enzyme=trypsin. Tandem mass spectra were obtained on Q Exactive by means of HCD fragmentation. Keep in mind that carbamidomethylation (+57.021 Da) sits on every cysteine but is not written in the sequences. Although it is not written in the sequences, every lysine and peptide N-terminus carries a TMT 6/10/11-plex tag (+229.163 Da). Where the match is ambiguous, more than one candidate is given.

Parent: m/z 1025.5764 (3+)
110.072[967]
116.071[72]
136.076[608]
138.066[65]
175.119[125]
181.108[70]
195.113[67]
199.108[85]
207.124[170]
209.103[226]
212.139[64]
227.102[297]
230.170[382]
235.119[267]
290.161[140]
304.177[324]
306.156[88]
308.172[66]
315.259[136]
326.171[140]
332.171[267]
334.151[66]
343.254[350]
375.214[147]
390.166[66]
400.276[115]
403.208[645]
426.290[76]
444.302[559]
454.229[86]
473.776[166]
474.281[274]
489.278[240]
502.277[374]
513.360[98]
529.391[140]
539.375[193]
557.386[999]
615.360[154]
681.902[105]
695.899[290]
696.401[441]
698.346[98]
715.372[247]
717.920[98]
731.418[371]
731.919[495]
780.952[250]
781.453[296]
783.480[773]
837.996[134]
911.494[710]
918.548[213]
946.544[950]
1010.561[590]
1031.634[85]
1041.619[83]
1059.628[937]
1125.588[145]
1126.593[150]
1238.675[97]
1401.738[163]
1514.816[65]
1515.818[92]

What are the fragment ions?
175.119,y1
489.278,y4
715.372,y6
911.494,y8
1010.561,y9
1125.588,y10
1238.675,y11
1401.738,y12
1514.816,y13
343.254,b1
444.302,b2
557.386,b3
783.480,b5
946.544,b6
1059.628,b7
695.899,b10 2+
731.418,b11 2+
780.952,b12 2+
698.346,y6-NH3
426.290,b2-H2O
539.375,b3-H2O
1041.619,b7-H2O
315.259,a1
529.391,a3
918.548,a6
1031.634,a7
181.108,int. HA-CO
195.113,int. PP
199.108,int. PE-CO
207.124,int. PH-CO
209.103,int. HA
227.102,int. PE
235.119,int. PH
306.156,int. PHA
308.172,int. HAV
326.171,int. VPE
332.171,int. PPH
390.166,int. PEY
403.208,int. PPHA
454.229,int. PEVQ
502.277,int. PPHAV
615.360,int. PPHAVI
110.072,H immonium
136.076,Y immonium
230.170,cleaved tag
696.401,b10 2+ 13C
731.919,b11 2+ 13C
781.453,b12 2+ 13C
1126.593,y10 13C
1515.818,y13 13C

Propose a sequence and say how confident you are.
1) LTLPEYLPPHAVIYIDVPVPEVQSR, probability 99%

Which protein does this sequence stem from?
NADH dehydrogenase [ubiquinone] 1 alpha subcomplex subunit 10, mitochondrial (Ndufa10, Q99LC3), residues 193 to 217.

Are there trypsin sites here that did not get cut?
No missed cleavages.

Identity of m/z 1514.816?
The peak at m/z 1514.816 is assigned to y13, which represents the last 13 residues (IYIDVPVPEVQSR), charge 1+.

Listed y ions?
y1, y4, y6, y8, y9, y10, y11, y12 and y13.